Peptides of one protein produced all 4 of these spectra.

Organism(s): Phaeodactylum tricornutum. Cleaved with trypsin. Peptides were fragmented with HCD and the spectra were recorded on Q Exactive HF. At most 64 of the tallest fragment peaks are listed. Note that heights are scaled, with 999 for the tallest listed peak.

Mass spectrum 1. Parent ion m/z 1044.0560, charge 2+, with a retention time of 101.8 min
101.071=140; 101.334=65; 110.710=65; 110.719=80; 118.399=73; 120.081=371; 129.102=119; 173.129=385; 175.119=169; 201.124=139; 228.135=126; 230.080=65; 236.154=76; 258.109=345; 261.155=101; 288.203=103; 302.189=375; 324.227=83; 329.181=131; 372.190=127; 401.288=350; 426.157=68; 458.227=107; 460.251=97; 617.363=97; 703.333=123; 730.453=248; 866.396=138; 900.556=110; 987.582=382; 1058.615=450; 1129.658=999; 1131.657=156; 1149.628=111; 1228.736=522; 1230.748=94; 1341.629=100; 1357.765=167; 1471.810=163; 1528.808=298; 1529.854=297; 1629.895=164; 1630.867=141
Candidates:
* SLQETGNEVAASGILTDIIR: secure
Explained peaks:
mz,ion
175.119,y1
288.203,y2
401.288,y3
617.363,y5
730.453,y6
900.556,y8
987.582,y9
1058.615,y10
1129.658,y11
1228.736,y12
1357.765,y13
1471.810,y14
1528.808,y15
1629.895,y16
201.124,b2
329.181,b3
458.227,b4
173.129,a2
258.109,int. QE
101.071,imm(Q)

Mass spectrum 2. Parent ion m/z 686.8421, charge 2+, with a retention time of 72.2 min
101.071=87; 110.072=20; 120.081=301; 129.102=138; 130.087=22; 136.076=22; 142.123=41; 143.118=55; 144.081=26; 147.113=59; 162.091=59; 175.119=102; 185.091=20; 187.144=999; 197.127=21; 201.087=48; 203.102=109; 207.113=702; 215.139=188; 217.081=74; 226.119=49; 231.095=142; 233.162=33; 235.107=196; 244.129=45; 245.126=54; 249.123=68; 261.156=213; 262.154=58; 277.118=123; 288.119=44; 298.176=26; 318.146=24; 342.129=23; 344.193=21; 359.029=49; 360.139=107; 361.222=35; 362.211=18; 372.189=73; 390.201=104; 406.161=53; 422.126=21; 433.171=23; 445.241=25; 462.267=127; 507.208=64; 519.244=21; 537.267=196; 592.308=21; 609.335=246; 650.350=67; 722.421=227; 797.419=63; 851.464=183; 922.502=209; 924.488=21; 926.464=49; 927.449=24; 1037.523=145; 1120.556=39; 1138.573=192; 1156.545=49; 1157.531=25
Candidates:
* SFTDAELFTVSR: secure
Explained peaks:
mz,ion
175.119,y1
262.154,y2
361.222,y3
462.267,y4
609.335,y5
722.421,y6
851.464,y7
922.502,y8
1037.523,y9
1138.573,y10
235.107,b2
245.126,y2-NH3
344.193,y3-NH3
445.241,y4-NH3
592.308,y5-NH3
1120.556,y10-H2O
318.146,b3-H2O
433.171,b4-H2O
207.113,a2
201.087,int. AE
217.081,int. TD
249.123,int. FT
288.119,int. TDA
372.189,int. ELF-H2O
390.201,int. ELF
120.081,imm(F)

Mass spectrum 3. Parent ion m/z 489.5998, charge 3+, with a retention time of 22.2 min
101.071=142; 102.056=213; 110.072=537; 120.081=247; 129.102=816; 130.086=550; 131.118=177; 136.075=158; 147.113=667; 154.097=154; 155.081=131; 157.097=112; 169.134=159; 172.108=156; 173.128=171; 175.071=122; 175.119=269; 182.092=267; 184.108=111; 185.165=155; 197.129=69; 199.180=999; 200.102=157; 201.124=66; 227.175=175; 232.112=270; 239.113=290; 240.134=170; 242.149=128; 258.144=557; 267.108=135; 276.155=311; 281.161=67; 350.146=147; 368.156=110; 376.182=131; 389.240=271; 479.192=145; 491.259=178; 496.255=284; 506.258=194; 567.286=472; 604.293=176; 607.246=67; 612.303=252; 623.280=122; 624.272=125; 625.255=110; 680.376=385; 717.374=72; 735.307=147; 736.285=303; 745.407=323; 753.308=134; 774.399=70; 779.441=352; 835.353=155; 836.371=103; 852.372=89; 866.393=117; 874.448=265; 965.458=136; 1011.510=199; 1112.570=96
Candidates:
* IIQTHEGAEVLEK: secure
Explained peaks:
mz,ion
147.113,y1
276.155,y2
389.240,y3
745.407,y7
874.448,y8
1011.510,y9
506.258,y9 2+
227.175,b2
129.102,y1-H2O
130.086,y1-NH3
258.144,y2-H2O
612.303,y11-NH3 2+
199.180,a2
350.146,int. THE-H2O
368.156,int. THE
101.071,imm(Q)
102.056,imm(E)
110.072,imm(H)

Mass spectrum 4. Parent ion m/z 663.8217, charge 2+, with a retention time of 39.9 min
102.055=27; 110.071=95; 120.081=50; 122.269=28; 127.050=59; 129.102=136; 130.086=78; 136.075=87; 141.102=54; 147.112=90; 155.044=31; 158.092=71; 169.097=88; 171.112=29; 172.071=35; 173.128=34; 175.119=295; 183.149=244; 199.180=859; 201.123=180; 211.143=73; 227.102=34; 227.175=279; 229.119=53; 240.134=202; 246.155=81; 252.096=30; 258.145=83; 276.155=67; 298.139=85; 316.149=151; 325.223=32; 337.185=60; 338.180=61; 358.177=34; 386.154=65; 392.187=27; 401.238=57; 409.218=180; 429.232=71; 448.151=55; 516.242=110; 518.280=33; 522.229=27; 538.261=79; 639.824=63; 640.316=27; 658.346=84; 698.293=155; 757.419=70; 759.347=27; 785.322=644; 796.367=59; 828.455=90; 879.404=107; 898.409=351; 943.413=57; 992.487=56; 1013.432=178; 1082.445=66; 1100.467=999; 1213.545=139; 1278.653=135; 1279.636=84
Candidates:
* ILSDISC[+57.0215]EAYR: secure
Explained peaks:
mz,ion
175.119,y1
338.180,y2
409.218,y3
538.261,y4
698.293,y5
785.322,y6
898.409,y7
1013.432,y8
1100.467,y9
1213.545,y10
227.175,b2
429.232,b4
158.092,y1-NH3
392.187,y3-NH3
1082.445,y9-H2O
199.180,a2
401.238,a4
173.128,int. LS-CO
201.123,int. LS
229.119,int. DI
298.139,int. LSD-H2O
316.149,int. LSD
448.151,int. SC[+57.0215]EA
102.055,imm(E)
136.075,imm(Y)

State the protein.
phosphoenolpyruvate carboxylase (ptpepc2, F1SXA2).

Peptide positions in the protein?
IIQTHEGAEVLEK (103-115), SFTDAELFTVSR (154-165), SLQETGNEVAASGILTDIIR (482-501), ILSDISCEAYR (786-796).

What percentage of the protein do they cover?
Residues covered: 56; residues in the protein: 1009; coverage: 6%.